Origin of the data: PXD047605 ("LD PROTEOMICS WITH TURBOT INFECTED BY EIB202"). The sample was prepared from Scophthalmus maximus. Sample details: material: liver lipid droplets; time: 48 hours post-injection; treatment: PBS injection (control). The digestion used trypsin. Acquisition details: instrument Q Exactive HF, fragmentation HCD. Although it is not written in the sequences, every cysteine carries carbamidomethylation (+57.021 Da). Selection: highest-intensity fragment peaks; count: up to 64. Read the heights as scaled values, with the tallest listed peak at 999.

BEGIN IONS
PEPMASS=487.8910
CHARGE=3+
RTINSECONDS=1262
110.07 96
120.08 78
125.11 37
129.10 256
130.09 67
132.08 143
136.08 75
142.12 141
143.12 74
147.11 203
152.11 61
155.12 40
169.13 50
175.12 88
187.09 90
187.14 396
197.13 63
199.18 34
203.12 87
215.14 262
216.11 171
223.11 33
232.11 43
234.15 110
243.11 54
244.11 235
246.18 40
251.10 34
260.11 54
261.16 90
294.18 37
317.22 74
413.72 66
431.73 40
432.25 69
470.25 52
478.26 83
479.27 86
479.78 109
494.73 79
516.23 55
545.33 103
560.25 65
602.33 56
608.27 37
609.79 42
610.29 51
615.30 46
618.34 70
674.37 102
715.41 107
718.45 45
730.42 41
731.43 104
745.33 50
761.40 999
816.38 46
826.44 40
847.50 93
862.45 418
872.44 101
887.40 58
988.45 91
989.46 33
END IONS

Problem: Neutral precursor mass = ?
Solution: M = (m/z − 1.00728) × 3 = 1460.651 Da.

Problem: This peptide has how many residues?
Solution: Its length is 13 residues.

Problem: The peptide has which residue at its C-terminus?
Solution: K, that is, lysine.

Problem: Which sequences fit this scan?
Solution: GWVMTAAHCVDSK
Match confidence: confident, 99%

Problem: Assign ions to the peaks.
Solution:
129.10 → y1-H2O
244.11 → b2
147.11 → y1
216.11 → a2
234.15 → y2
110.07 → immonium H
988.45 → y9
494.73 → y9++
130.09 → y1-NH3
560.25 → y10++
887.40 → y8
610.29 → y11++ isotope
745.33 → y6
816.38 → y7
609.79 → y11++
608.27 → y5

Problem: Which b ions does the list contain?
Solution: b2.

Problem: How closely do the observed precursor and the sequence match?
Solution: Calculation gives m/z 487.8920, hence an error of -2.0 ppm.

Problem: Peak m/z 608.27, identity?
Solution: m/z 608.27 is assigned as y5, that is, the last 5 residues (CVDSK), charge 1+.